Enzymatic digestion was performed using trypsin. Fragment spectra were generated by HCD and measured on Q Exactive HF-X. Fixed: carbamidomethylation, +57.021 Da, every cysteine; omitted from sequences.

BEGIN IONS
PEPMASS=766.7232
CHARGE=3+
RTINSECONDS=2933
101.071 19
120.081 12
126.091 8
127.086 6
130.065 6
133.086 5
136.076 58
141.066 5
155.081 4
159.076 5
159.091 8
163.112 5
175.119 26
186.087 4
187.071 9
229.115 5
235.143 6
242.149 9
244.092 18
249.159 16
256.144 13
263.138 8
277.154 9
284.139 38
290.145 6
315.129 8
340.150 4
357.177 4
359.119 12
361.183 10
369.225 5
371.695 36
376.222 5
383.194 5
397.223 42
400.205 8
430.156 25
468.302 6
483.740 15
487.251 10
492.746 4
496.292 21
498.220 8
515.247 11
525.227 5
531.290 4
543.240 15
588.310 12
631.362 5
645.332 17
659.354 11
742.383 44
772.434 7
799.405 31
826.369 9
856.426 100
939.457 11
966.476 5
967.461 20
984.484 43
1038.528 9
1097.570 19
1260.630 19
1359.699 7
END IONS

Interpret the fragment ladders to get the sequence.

The neutral mass is 2297.148 Da for the 3+ precursor at m/z 766.7232.

y ions read from the C-terminal end; the starting point is water plus a proton (19.018):
y1 175.119: +156.101 = R
y2 290.145: +115.026 = D
y3 361.183: +71.038 = A
y 531.290: +170.107 = a gap consistent with A + V, or G + L/I
y 588.310: +57.020 = G
y 645.332: +57.022 = G
y 742.383: +97.051 = P
y 799.405: +57.022 = G
y 856.426: +57.021 = G
y 984.484: +128.058 = Q
y 1097.570: +113.086 = L/I
y 1260.630: +163.060 = Y
y 1359.699: +99.069 = V
Interval from the last y ion to the full peptide (MH+): 938.46 = an unresolved gap

b-ion ladder, read starting at the N-terminus, from a single proton (1.007):
b 187.071: +186.064 = a gap consistent with W, or A + D, or E + G
b 315.129: +128.058 = Q
b 430.156: +115.027 = D
b 543.240: +113.084 = L/I
b 826.369: +283.129 = a gap consistent with P + W
b 939.457: +113.088 = L/I
b 1038.528: +99.071 = V

That gives [gap 186.064]QDL[gap 283.129]LVYLQGGPGG[gap 170.107]ADR; these steps do not settle the rest. Mass does not tell L from I, so L stands for either.

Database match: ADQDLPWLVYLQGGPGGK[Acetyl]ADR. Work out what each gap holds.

186.064: AD, 186.064 by calculation
283.129: PW, 283.132 by calculation
170.107: K[Acetyl], 170.106 by calculation
The whole peptide comes to 2297.144 Da, against 2297.148 measured.

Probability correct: 0.99
What each peak is: 101.071 = imm Q, 126.091 = imm K(ac)-NH3, 127.086 = int GP-CO, 136.076 = imm Y, 155.081 = int GP, 159.076 = a2, 159.091 = imm W, 175.119 = y1, 186.087 = int QG, 187.071 = b2, 235.143 = int VY-CO, 242.149 = int LQ, 244.092 = int DQ, 249.159 = int YL-CO, 256.144 = int PW-CO, 263.138 = int VY, 277.154 = int YL, 284.139 = int PW, 290.145 = y2, 315.129 = b3, 357.177 = int QDL, 359.119 = int DQD, 361.183 = y3, 371.695 = y7++, 376.222 = int LVY, 397.223 = int LPW, 400.205 = y8++, 430.156 = b4, 483.740 = y10-H2O++, 492.746 = y10++, 496.292 = int PWLV, 515.247 = a5, 525.227 = b5-H2O, 531.290 = y4, 543.240 = b5, 588.310 = y5, 645.332 = y6, 659.354 = int PWLVY, 742.383 = y7, 772.434 = int PWLVYL, 799.405 = y8, 826.369 = b7, 856.426 = y9, 939.457 = b8, 966.476 = y10-H2O, 967.461 = y10-NH3, 984.484 = y10, 1038.528 = b9, 1097.570 = y11, 1260.630 = y12, 1359.699 = y13